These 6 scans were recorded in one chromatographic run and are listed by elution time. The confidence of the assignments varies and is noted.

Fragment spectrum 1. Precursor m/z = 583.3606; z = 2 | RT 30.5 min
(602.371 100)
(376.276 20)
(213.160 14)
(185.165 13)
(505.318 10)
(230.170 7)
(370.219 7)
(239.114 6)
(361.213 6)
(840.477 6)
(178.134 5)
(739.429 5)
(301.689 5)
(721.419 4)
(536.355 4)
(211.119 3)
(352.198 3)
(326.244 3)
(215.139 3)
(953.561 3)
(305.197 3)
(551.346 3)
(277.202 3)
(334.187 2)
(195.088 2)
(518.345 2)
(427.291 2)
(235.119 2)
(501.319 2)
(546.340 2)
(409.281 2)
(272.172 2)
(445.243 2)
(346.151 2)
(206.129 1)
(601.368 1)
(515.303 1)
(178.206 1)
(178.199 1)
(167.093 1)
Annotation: y1 +K(+229.16) = 376.276, y2 +E = 505.318, y3 +P = 602.371, y4 +H = 739.429, y4^2 = 370.219, y5 +T = 840.477, y6 +L = 953.561, b2 +LV = 213.160, b3 +L = 326.244, b4 +T = 427.291, y4-H2O = 721.419, y4-H2O^2 = 361.213, b4-H2O = 409.281, b5-H2O = 546.340, a2 = 185.165, internal-TH-CO = 211.119, internal-LT = 215.139, internal-HP = 235.119, internal-TH = 239.114, internal-LTH-H2O = 334.187, internal-LTH = 352.198, cleaved tag = 230.170
Assignment: LVLTHPEK(+229.16)
Estimated probability: 0.99
Other candidates: none
Molecular formula: C51[13C]4H93N12[15N]O14; Calculated monoisotopic mass: 1164.7069 Da; Precursor error: -0.3 ppm; Intensity explained: 84%; Cleavages seen: 6 of 7; Species: Mus musculus

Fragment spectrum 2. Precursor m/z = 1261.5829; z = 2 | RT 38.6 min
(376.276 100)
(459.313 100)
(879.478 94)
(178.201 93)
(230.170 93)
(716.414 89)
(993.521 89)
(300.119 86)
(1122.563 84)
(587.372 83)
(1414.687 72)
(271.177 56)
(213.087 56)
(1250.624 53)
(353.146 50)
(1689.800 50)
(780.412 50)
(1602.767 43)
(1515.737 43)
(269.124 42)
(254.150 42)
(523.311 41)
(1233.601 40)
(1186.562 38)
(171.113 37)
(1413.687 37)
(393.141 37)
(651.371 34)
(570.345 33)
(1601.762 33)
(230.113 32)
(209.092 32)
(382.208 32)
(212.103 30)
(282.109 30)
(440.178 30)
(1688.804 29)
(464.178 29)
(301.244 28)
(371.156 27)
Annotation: y1 +K(+229.16) = 376.276, y2 +M(+15.99) = 523.311, y3 +Q = 651.371, y4 +E = 780.412, y7 +ENY = 1186.562, b2 +LG = 171.113, y2-CH4SO = 459.313, y3-CH4SO = 587.372, y4-CH4SO = 716.414, y5-CH4SO = 879.478, y6-CH4SO = 993.521, y7-CH4SO = 1122.563, y8-CH4SO = 1250.624, y9-CH4SO = 1413.687, y11-CH4SO = 1601.762, y12-CH4SO = 1688.804, b3-H2O = 254.150, b4-H2O = 382.208, cleaved tag = 230.170, y11-CH4SO isotope = 1602.767, y12-CH4SO isotope = 1689.800
Assignment: LGTQPDSASSTYQENYEQM(+15.99)K(+229.16)
Estimated probability: 0.90
Other candidates: none
Molecular formula: C103[13C]4H165N26[15N]O41S; Calculated monoisotopic mass: 2521.1482 Da; Precursor error: +1.2 ppm; Intensity explained: 60%; Cleavages seen: 6 of 19; Species: Mus musculus

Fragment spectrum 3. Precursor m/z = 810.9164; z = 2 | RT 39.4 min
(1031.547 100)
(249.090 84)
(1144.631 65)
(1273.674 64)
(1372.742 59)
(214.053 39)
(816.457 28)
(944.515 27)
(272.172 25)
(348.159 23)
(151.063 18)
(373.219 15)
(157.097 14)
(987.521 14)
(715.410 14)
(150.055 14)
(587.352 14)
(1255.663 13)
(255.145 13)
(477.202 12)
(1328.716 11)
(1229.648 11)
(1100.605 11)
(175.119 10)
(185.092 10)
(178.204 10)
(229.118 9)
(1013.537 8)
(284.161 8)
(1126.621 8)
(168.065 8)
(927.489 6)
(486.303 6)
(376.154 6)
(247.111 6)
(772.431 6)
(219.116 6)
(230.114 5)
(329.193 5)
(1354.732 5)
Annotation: y1 +R = 175.119, y2 +P = 272.172, y3 +T = 373.219, y4 +L = 486.303, y5 +T = 587.352, y6 +Q = 715.410, y7 +T = 816.457, y8 +Q = 944.515, y9 +S = 1031.547, y10 +L = 1144.631, y11 +E = 1273.674, y12 +V = 1372.742, b2 +TM(+15.99) = 249.090, b3 +V = 348.159, b4 +E = 477.202, y2-NH3 = 255.145, y8-NH3 = 927.489, y9-H2O = 1013.537, y10-H2O = 1126.621, y11-H2O = 1255.663, y12-H2O = 1354.732, b2-CH4SO = 185.092, b3-CH4SO = 284.161, internal-M(+15.99)V-CO = 219.116, internal-VE = 229.118, internal-QT = 230.114, internal-M(+15.99)V = 247.111, internal-M(+15.99)VE = 376.154
Assignment: TM(+15.99)VELSQTQTLTPR
Estimated probability: 0.99
Other candidates: none
Molecular formula: C67H117N19O25S; Calculated monoisotopic mass: 1619.8189 Da; Precursor error: -0.4 ppm; Intensity explained: 80%; Cleavages seen: 12 of 13; Species: Mus musculus

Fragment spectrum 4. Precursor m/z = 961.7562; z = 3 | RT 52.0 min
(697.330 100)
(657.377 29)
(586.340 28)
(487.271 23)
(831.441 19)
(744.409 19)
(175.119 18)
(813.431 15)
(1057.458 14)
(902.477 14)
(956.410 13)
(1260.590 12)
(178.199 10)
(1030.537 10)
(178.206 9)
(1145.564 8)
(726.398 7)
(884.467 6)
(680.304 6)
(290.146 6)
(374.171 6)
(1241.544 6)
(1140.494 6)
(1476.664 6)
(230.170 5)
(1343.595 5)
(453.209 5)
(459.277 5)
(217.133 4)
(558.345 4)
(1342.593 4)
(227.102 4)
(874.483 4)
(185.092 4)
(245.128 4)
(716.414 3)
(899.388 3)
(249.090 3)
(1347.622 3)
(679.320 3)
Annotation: y1 +R = 175.119, y2 +D = 290.146, y3 +Y = 453.209, y5 +PF = 697.330, y7 +SD = 899.388, y8 +G = 956.410, y9 +T = 1057.458, b3 +(+229.16)-AGE = 487.271, b4 +V = 586.340, b5 +A = 657.377, b6 +S = 744.409, b7 +S = 831.441, b8 +A = 902.477, b9 +Q = 1030.537, b10 +D = 1145.564, b11 +D = 1260.590, b12 +S = 1347.622, b13 +E = 1476.664, y5-H2O = 679.320, y5-NH3 = 680.304, y10-CH4SO = 1140.494, y11-CH4SO = 1241.544, y12-CH4SO = 1342.593, b6-H2O = 726.398, b7-H2O = 813.431, b8-H2O = 884.467, a3 = 459.277, a4 = 558.345, a6 = 716.414, a8 = 874.483, internal-PF-CO = 217.133, internal-PF = 245.128, internal-TM(+15.99) = 249.090, cleaved tag = 230.170, y12-CH4SO isotope = 1343.595
Assignment: (+229.16)-AGEVASSAQDDSETTM(+15.99)TGSDPFYDR via the M+1 peak
Estimated probability: 0.99
Other candidates: none
Molecular formula: C115[13C]4H181N30[15N]O50S; Calculated monoisotopic mass: 2881.2399 Da; Intensity explained: 93%; Cleavages seen: 18 of 24; Species: Mus musculus

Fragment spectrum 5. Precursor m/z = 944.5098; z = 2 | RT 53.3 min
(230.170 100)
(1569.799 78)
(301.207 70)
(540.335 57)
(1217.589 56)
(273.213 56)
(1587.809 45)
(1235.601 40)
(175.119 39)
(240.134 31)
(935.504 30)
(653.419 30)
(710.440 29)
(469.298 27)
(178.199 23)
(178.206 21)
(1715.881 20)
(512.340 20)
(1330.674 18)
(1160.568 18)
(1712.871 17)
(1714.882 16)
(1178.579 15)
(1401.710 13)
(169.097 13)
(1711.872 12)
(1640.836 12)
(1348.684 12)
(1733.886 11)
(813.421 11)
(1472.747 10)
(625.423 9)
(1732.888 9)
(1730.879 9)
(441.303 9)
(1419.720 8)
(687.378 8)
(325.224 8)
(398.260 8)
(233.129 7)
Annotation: y1 +R = 175.119, y6 = 687.378, y10 = 1178.579, y11 +G = 1235.601, y12 +I = 1348.684, y13 +A = 1419.720, y15 +PA = 1587.809, b1 +(+229.16)-A = 301.207, b2 +P = 398.260, b3 +A = 469.298, b4 +A = 540.335, b5 +I = 653.419, b6 +G = 710.440, y10-H2O = 1160.568, y11-H2O = 1217.589, y12-H2O = 1330.674, y13-H2O = 1401.710, y14-H2O = 1472.747, y15-H2O = 1569.799, a1 = 273.213, a3 = 441.303, a4 = 512.340, a5 = 625.423, parent-H2O^2 = 935.504, internal-PA = 169.097, internal-PAA = 240.134, cleaved tag = 230.170
Assignment: (+229.16)-APAAIGP(+15.99)YSQAVQVDR
Estimated probability: 0.65
Other candidates: other (0.35)

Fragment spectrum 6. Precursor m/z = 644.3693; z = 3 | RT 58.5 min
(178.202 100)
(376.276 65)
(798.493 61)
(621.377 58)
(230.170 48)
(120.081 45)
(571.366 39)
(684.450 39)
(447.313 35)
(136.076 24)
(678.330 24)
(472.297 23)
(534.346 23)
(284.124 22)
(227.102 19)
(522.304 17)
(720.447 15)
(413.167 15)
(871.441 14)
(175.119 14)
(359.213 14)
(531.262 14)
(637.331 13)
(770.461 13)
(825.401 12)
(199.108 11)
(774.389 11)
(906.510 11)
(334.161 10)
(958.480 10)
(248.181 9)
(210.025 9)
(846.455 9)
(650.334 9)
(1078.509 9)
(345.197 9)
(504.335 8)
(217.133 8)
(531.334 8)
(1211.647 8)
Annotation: y1 +K(+229.16) = 376.276, y2 +A = 447.313, y3 +S = 534.346, y4 +S = 621.377, y5 +V = 720.447, y7 +GE = 906.510, b1 +(+229.16)-E = 359.213, b2 +L = 472.297, b3 +V = 571.366, b4 +L = 684.450, b5 +N = 798.493, internal-PE-CO = 199.108, internal-PE = 227.102, internal-PEG = 284.124, internal-PEGE = 413.167, cleaved tag = 230.170
Assignment: (+229.16)-ELVLNPEGEVSSAK(+229.16) via the M+1 peak
Estimated probability: 0.99
Other candidates: none
Molecular formula: C79[13C]8H146N18[15N]2O28; Calculated monoisotopic mass: 1929.0825 Da; Intensity explained: 55%; Cleavages seen: 11 of 13

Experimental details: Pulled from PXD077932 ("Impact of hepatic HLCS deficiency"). Organism(s): Mus musculus. Study of how liver-specific loss of the biotin ligase Hlcs, which removes all biotin-dependent carboxylation, changes the liver proteome. Livers of 24 h fasted Hlcs floxed mice injected with eGFP (control) or iCre virus were pooled in one TMT 10-plex set and fractionated into 24 fractions. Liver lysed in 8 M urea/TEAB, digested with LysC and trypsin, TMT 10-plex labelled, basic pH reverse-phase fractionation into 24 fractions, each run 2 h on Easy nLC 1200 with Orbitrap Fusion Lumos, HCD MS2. Sample details: run type: fraction series; material: liver; genotype: Hlcs floxed; time: 24 h fasted; tmt mix: eGFP-injected control and iCre-injected Hlcs liver knockout; fraction: 13. Proteins were subjected to digestion with trypsin. Fragmentation was carried out by HCD, with Orbitrap Fusion Lumos as the instrument.